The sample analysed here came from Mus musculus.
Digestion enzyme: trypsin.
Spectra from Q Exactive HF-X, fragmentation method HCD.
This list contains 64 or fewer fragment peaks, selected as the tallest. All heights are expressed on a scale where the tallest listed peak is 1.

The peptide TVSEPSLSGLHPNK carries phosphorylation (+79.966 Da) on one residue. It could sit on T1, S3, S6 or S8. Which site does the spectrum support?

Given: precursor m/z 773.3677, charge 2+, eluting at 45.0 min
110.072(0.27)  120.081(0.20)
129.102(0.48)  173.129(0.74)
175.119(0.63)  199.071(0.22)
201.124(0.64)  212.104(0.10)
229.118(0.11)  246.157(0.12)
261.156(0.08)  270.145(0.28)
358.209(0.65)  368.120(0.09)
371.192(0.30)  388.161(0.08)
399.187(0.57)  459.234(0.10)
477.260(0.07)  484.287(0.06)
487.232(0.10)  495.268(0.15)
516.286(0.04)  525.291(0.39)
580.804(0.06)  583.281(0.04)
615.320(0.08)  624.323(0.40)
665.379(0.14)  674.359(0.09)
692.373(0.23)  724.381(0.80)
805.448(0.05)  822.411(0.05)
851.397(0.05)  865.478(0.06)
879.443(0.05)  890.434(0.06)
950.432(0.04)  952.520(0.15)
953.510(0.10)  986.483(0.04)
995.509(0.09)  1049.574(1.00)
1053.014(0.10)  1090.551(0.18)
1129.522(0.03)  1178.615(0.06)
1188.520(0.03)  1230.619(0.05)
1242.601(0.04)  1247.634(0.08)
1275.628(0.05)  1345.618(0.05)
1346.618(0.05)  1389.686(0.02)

b2 at 201.124 and y12 at 1345.618: consistent with S3, not with T1. The assignment to S3 agrees with y10++ at 525.291, y9 at 952.520 and y10 at 1049.574, while the assignment to S6 does not. Supporting ion data: y10++ at 525.291, y9 at 952.520 and y10 at 1049.574. Fit: S3, not S8. S3 carries the modification: TVS[Phospho]EPSLSGLHPNK.

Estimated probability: 99%
Fragment assignments: 1049.574 y10, 724.381 precursor-H3PO4++, 173.129 a2, 358.209 y3, 201.124 b2, 399.187 b4-H3PO4, 129.102 y1-H2O, 624.323 y12-H3PO4++, 525.291 y10++, 270.145 b3-H3PO4, 110.072 H immonium, 1090.551 b11-H3PO4, 495.268 y4, 952.520 y9, 665.379 y6, 212.104 int PN, 368.120 b3, 261.156 y2, 1247.634 y12-H3PO4, 477.260 y4-H2O, 1178.615 y11, 580.804 y11-H2O++, 1346.618 y12 isotope, 1345.618 y12, 516.286 y10-H2O++, 1188.520 b11